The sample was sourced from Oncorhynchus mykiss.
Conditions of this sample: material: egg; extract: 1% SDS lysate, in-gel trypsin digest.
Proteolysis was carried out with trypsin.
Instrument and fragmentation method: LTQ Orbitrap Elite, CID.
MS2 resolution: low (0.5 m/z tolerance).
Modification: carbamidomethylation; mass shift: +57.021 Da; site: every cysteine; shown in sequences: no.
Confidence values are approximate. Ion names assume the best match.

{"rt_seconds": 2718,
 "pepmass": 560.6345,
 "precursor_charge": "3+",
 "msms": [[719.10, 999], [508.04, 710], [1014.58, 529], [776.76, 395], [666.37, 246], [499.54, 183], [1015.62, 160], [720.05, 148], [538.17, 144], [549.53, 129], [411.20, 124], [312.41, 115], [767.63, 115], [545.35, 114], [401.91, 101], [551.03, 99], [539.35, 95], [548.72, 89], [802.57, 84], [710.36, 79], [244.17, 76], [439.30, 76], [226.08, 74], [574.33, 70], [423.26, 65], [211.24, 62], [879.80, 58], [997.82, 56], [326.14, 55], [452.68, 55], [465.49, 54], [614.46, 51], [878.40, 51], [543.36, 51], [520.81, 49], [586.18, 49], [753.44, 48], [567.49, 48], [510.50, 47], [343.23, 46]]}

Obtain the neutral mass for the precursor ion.
1678.882 Da = 3 × (m/z − 1.00728).

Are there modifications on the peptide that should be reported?
No, none.

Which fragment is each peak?
312.41 (y2 +HR), 411.20 (y3 +V), 574.33 (y4 +Y), 802.57 (y6 +NN), 401.91 (y6^2), 1014.58 (y8 +PD), 508.04 (y8^2), 719.10 (y12^2), 776.76 (y13^2 +D), 244.17 (b2 +KD), 567.49 (b5 +PII), 666.37 (b6 +V), 878.40 (b8 +PD), 753.44 (b13^2), 767.63 (y13-18^2), 226.08 (b2-18), 548.72 (y9-18^2 or y9-17^2), 1015.62 (y8 isotope)

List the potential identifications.
KDPIIVPDNNYVHR (firm, 99%)

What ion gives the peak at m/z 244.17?
The peak at m/z 244.17 is the ion b2, which here means the first 2 residues (KD), charge 1+.

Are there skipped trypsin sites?
Yes; the enzyme missed 1, after K1.